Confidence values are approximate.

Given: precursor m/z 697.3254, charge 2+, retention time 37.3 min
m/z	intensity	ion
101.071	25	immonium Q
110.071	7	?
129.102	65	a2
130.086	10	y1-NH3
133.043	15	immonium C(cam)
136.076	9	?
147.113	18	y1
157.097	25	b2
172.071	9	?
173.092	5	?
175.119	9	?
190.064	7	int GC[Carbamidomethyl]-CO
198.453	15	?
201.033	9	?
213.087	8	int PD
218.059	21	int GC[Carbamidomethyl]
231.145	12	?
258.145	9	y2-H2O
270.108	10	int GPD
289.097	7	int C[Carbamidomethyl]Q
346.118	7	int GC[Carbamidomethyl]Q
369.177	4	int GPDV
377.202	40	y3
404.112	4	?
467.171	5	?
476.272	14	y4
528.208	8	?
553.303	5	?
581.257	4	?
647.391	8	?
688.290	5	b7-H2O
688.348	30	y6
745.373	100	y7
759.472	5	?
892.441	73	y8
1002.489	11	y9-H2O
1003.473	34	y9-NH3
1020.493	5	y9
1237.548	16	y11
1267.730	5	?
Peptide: GVGC[Carbamidomethyl]QFGPDVTEK (prob. 99%)
Error: +1.3 ppm; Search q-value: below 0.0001; Order not fixed by the main ion series: G1-V2, G3-C4, P8-D9, T11-E12

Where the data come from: Taxonomy: Schistosoma mansoni. Experimental condition: material: esophageal fragment; time: adult, 45 days after mouse infection. Digestion: trypsin.